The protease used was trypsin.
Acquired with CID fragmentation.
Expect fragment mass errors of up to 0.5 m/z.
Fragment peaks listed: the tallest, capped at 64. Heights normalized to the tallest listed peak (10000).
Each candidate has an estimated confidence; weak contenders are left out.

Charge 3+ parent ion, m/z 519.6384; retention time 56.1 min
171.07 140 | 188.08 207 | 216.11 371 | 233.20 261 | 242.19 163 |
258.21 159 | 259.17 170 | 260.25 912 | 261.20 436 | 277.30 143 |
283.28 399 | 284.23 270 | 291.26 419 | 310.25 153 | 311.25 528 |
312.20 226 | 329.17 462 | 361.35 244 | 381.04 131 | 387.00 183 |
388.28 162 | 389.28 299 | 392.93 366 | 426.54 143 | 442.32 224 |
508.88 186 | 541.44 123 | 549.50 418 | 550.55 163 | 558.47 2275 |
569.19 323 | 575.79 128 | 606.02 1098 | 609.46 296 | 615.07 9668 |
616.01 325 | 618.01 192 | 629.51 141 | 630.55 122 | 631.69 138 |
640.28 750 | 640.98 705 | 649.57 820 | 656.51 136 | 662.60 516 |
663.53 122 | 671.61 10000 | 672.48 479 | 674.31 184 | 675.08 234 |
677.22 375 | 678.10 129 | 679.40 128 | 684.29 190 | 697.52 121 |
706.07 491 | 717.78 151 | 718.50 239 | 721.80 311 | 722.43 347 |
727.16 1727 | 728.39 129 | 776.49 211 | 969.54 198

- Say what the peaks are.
  * 260.25 = y2 +LK
* 389.28 = y3 +E
* 558.47 = y9^2+
* 615.07 = y10^2+ +I
* 671.61 = y11^2+ +I
* 216.11 = b2 +NT
* 329.17 = b3 +I
* 442.32 = b4 +I
* 649.57 = b11^2+
* 706.07 = b12^2+ +L
* 606.02 = y10-H2O^2+
* 311.25 = b3-H2O
* 188.08 = a2

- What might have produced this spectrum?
  NTIIVVDRKEELK
P(correct): 99%